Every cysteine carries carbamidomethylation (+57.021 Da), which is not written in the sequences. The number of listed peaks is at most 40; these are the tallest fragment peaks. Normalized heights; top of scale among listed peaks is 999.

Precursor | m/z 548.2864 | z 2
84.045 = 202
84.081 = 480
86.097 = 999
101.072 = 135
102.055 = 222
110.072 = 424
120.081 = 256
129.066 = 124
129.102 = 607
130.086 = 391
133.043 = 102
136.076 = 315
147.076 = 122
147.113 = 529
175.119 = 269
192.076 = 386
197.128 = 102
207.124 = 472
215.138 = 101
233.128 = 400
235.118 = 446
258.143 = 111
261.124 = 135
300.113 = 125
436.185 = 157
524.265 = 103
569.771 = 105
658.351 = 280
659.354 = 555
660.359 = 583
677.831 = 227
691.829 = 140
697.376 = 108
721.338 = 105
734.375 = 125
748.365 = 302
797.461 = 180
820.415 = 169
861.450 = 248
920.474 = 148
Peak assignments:
147.113: y1
436.185: y3
748.365: y6
861.450: y7
235.118: b2
820.415: b7
129.102: y1-H2O
130.086: y1-NH3
258.143: y2-H2O
207.124: a2
84.045: imm(E-H2O)
84.081: imm(K-NH3)
86.097: imm(L/I)
101.072: imm(Q)
102.055: imm(E)
110.072: imm(H)
133.043: imm(C(cam))
Ranking: {"[Delta:H(2)C(2)]-AHIAQLCEK": "favoured, 70%", "something unlisted": "outside chance, 30%"}
Precursor neutral mass: 1094.558 Da

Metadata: The sample material stems from Mus musculus. Recorded for this sample: material: whole brain lysate immunoprecipitate; treatment: anti-Gαo IP, GTPγS; dose: 100 µM nucleotide; extract: gel plug in-gel tryptic digest. Digestion enzyme: trypsin. What were the spectra measured on? Q Exactive Plus.